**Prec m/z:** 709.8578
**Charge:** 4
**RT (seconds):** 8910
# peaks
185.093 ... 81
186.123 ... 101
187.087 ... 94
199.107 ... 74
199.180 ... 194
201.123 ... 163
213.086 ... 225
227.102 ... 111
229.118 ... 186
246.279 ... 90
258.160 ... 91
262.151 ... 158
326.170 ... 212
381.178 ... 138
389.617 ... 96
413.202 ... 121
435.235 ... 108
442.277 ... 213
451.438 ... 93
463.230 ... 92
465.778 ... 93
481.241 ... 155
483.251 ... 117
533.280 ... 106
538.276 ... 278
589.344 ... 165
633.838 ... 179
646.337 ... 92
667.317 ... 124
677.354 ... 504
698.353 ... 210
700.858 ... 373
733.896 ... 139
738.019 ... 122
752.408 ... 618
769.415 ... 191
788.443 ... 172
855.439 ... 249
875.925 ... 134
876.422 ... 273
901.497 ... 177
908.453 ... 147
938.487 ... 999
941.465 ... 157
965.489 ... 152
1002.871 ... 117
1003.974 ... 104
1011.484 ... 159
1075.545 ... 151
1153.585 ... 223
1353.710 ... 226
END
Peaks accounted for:
788.443  y6
1153.585  y10
633.838  y11(2+) +I
1353.710  y12 +S
677.354  y12(2+)
733.896  y13(2+) +L
769.415  y14(2+) +A
855.439  y16(2+) +GD
941.465  y18(2+) +GD
213.086  b2 +PD
326.170  b3 +L
413.202  b4 +S
698.353  b6 +VW
1011.484  y20-H2O(2+)
185.093  a2
Proposed peptide: PDLSVWVGTGDGDALSIGGNHYIHTVR
Reliability: good, 90%
Modifications: none; Elemental formula: C125H190N36O40; Monoisotopic mass: 2835.3940 Da; Explained intensity: 32%; Source protein: Alpha oxoglutarate ferredoxin oxidoreductase, beta subunit (CT0162, Q8KG08); Neutral mass: 2835.402 Da; Order not shown by the fragments: P1-D2, V5-W6, V7-T9, G10-D11, G12-D13, G18-H21, Y22-R27

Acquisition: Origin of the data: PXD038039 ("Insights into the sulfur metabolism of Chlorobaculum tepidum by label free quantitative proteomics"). Biological source: Chlorobaculum tepidum TLS. Digestion of the proteins employed trypsin. Fragment ions were generated by HCD.